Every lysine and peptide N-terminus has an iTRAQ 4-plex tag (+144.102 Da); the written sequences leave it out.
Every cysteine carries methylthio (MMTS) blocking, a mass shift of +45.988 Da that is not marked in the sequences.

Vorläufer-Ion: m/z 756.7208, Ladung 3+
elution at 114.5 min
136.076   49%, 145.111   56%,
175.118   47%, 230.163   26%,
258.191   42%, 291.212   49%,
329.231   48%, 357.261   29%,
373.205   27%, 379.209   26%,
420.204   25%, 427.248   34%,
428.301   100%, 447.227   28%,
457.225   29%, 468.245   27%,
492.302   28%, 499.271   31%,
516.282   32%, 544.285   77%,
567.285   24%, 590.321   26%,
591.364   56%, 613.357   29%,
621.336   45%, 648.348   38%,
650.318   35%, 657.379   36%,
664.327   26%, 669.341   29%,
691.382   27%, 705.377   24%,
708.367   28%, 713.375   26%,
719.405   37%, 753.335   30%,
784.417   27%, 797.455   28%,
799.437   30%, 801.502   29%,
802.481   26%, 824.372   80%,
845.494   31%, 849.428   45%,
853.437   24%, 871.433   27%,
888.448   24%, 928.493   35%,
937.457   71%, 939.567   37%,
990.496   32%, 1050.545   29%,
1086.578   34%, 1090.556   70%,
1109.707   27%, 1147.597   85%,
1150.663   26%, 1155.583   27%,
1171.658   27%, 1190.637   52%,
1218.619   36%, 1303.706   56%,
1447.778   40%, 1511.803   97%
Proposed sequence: LAVYQTETAPLIAYYHDR [very high, 99%]
Mods: only the fixed ones
Molecular formula: C102[13C]3H158N25[15N]O30
Theoretical neutral mass: 2267.1708 Da
Explained intensity: 29%
Bonds covered: 10 of 17
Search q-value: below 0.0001
From protein: Adenylate kinase (adk, B7J488)
Protein positions: 174-191
Species: Acidithiobacillus ferrooxidans
Ion assignments: y1 (175.12); y5 (753.34); y6 (824.37); y7 (937.46); y9 (1147.60); y10 (1218.62); b1 (258.19); b2 (329.23); b3 (428.30); b4 (591.36); b8 (1050.55); imm(Y) (136.08); tag ion (145.11)

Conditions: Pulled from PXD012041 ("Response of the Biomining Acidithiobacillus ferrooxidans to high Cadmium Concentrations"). Sample origin: Acidithiobacillus ferrooxidans ATCC 53993. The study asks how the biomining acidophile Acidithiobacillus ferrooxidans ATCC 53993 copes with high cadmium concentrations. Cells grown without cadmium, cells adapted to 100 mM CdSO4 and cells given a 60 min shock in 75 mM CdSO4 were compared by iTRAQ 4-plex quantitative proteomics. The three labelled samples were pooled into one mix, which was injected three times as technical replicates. Recorded for this sample: strain: ATCC 53993; material: cells; itraq mix: control (114), adapted to 100 mM CdSO4 (115), 60 min shock in 75 mM CdSO4 (116). enzyme=trypsin. The mass spectrometer was TripleTOF 5600.